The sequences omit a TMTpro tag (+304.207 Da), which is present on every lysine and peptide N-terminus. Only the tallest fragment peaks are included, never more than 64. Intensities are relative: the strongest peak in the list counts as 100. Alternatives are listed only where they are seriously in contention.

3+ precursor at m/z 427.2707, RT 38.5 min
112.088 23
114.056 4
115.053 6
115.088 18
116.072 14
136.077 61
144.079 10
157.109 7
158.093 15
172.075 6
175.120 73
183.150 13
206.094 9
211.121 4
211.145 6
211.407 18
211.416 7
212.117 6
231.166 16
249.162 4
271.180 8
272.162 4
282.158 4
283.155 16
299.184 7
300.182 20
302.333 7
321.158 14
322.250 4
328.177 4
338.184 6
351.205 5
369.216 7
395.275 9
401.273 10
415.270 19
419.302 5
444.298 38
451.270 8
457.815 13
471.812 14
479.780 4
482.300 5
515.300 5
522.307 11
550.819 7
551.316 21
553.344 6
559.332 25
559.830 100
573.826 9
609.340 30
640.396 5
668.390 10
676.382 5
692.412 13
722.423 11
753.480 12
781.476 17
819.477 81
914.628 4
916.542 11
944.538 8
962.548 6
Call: RPLSALYR
Confidence: near certain
Formula: C52[13C]7H99N15[15N]2O14
Calculated mass: 1278.7733 Da
From protein: RNA-binding Raly-like protein (Ralyl, Q8BTF8)
Residues: 104-111
Protein's organism: Mus musculus
Neutral mass: 1278.790 Da
Order taken from the database: none
Explained peaks: 175.120 (y1), 338.184 (y2), 451.270 (y3), 522.307 (y4), 609.340 (y5), 722.423 (y6), 819.477 (y7), 231.166 (b1++), 415.270 (b5++), 471.812 (b6++), 553.344 (b7++), 157.109 (y1-H2O), 158.093 (y1-NH3), 321.158 (y2-NH3), 271.180 (b2-NH3++), 640.396 (prec++), 272.162 (internal-LSA), 369.216 (internal-PLSA), 482.300 (internal-PLSAL), 112.088 (Imm-R-NH3), 136.077 (Imm-Y)

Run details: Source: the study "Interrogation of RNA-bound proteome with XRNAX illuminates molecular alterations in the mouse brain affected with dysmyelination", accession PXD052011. The specimen is from Mus musculus. The study used XRNAX RNA-protein interactome capture after UV crosslinking of mouse brain homogenates to profile RNA-bound proteins in dysmyelinated (shiverer) brain compared with wild type, alongside whole brain proteomics. Homogenization by cryo-pulverization or Dounce homogenization was also compared. Samples were TMT-multiplexed, so each run holds several conditions. Recorded for this sample: material: whole brain. Protease: trypsin. Precursors were fragmented using HCD; instrument: Q Exactive HF-X.